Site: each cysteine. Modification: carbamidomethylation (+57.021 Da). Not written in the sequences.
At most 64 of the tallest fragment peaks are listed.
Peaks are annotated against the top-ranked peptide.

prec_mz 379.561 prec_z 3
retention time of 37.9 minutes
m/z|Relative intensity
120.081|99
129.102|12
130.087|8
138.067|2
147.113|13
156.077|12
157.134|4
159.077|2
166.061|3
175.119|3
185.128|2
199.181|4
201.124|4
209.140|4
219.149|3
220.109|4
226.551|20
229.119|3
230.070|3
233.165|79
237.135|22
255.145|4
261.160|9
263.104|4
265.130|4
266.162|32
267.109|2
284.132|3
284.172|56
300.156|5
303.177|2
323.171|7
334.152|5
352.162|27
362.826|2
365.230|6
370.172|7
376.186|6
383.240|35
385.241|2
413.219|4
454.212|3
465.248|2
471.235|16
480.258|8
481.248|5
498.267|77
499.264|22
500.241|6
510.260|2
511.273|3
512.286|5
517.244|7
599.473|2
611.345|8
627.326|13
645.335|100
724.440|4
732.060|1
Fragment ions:
129.102,y1-H2O
130.087,y1-NH3
147.113,y1
157.134,a2
185.128,b2
300.156,b3
413.219,y3
512.286,y4
611.345,y5
724.440,y6
Putative IDs:
1. IADLIVVHEK 80%
2. IADLIVVEHK 10%
The peaks leave doubt about the order of one residue pair.
Precursor neutral mass: 1135.661 Da

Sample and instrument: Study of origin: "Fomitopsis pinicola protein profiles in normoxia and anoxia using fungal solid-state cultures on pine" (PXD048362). Species: Fomitopsis pinicola. Peptides were produced with trypsin as the protease. Instrument for these spectra: Orbitrap Exploris 480.